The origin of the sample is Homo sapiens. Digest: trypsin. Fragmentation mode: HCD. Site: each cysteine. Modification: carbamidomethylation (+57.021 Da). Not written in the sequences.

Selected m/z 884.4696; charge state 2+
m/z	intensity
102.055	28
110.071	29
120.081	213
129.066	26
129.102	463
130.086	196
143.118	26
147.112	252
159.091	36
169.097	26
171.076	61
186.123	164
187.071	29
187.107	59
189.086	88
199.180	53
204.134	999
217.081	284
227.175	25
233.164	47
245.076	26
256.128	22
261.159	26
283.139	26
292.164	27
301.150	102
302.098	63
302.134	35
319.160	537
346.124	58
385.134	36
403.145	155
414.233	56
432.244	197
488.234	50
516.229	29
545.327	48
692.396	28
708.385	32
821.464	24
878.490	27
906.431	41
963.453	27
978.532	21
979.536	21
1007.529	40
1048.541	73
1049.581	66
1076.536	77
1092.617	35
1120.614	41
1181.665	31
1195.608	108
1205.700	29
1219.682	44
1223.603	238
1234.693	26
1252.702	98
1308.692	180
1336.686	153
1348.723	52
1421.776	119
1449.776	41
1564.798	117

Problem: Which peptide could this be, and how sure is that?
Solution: TDEGIAYRGLFIIDGK
Confidence: 99%

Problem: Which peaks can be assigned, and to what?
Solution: 204.134 y2, 319.160 y3, 129.102 y1-H2O, 217.081 b2, 147.112 y1, 1223.603 b11, 120.081 imm. F, 432.244 y4, 130.086 y1-NH3, 1308.692 a12, 186.123 y2-H2O, 403.145 b4, 1336.686 b12, 1421.776 a13, 1564.798 b14, 1195.608 a11, 301.150 y3-H2O, 1252.702 y11, 189.086 a2, 1076.536 b10, 1048.541 a10, 302.098 int. DEG, 187.107 y2-NH3, 346.124 b3, 414.233 y4-H2O, 199.180 int. II-CO, 488.234 a5, 545.327 y5, 233.164 int. LF-CO, 906.431 b8, 1449.776 b13, 385.134 b4-H2O, 302.134 y3-NH3, 1181.665 y10, 187.071 int. EG, 516.229 b5, 102.055 imm. E, 692.396 y6, 963.453 b9, 261.159 int. LF, 1234.693 y11-H2O, 245.076 int. DE, 227.175 int. II

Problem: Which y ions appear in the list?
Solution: y1, y2, y3, y4, y5, y6, y10 and y11.

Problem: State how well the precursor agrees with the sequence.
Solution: A theoretical m/z of 884.4674 puts the error at +2.5 ppm.

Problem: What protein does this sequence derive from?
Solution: Peroxiredoxin-2 (PRDX2, P32119), residues 120 to 135.

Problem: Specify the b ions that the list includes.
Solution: b2, b3, b4, b5, b8, b9, b10, b11, b12, b13 and b14.